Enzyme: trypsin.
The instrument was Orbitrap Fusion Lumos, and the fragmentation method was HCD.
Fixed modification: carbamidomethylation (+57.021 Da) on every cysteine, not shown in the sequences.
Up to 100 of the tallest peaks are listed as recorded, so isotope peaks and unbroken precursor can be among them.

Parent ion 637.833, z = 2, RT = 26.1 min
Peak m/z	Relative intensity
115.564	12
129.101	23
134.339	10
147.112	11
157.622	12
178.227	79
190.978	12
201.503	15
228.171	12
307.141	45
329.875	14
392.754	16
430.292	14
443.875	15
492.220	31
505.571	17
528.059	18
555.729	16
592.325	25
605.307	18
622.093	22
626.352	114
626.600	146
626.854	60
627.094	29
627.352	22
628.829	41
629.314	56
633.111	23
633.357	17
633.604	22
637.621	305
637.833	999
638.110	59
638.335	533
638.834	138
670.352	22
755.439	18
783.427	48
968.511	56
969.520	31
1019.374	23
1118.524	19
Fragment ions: 147.112 y1 +K, 307.141 y2 +C, 492.220 y4 +GQ, 605.307 y5 +I, 670.352 b6, 783.427 b7 +I, 968.511 b9 +GQ, 129.101 y1-H2O, 755.439 a7, 628.829 prec-H2O++, 629.314 prec-NH3++, 969.520 b9 isotope
Top candidate: RPSETVIGQCK (90%)
Mods: only the fixed ones | Intensity explained: 12% | Backbone bonds with an ion: 4 of 10 | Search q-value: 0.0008 | Observed mass: 1273.651 Da